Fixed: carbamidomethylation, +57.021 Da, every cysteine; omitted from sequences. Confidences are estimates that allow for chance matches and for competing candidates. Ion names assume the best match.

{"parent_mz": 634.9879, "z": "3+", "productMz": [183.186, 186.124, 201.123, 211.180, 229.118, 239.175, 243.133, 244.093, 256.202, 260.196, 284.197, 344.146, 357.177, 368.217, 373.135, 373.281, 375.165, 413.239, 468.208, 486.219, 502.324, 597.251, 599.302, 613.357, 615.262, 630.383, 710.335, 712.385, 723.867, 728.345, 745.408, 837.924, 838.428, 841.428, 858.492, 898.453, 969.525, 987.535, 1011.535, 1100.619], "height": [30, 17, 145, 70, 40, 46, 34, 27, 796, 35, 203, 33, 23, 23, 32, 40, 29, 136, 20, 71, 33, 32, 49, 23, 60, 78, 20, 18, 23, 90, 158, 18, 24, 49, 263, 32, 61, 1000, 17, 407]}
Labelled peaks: nothing assigned
First choice: none found
Precursor neutral mass: 1901.942 Da

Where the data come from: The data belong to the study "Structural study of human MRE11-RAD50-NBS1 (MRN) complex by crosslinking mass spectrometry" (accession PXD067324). This one is from Homo sapiens. For digestion, trypsin was used. Data were collected on Orbitrap Exploris 480. Fragments with a clear isotope pattern were recalculated as singly charged ions.